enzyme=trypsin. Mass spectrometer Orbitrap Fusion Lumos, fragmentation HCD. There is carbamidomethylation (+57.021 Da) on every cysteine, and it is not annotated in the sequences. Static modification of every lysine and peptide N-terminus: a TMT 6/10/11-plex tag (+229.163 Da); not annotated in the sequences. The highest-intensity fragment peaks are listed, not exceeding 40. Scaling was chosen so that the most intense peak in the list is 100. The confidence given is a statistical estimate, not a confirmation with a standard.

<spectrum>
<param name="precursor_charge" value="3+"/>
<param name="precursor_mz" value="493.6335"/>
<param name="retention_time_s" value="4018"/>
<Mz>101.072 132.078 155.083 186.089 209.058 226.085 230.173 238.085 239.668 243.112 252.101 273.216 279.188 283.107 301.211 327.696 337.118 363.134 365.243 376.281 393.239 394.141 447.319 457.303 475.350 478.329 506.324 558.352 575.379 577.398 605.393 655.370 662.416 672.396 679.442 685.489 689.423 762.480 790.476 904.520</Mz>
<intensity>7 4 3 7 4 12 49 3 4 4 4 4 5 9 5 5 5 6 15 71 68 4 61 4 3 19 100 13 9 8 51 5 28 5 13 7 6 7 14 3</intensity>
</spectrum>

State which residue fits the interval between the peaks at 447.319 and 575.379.
Peak-to-peak difference 128.060; matches glutamine (Q), residue mass 128.059.

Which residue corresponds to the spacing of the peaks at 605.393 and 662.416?
That is a gap of 57.023, so it matches glycine (G) (residue mass 57.021).

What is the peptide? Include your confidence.
YIVGQNQAK
Assignment confidence: near certain, 99%
Alternatives: nothing close

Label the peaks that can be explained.
immonium Q = 101.072, internal GQ = 186.089, tag ion = 230.173, internal QN = 243.112, a1 = 365.243, y1 = 376.281, b1 = 393.239, y2 = 447.319, a2 = 478.329, b2 = 506.324, y3-17 = 558.352, y3 = 575.379, a3 = 577.398, b3 = 605.393, b4 = 662.416, y4-17 = 672.396, y4 = 689.423, a5 = 762.480, b5 = 790.476, b6 = 904.520

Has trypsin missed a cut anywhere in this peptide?
The peptide contains none.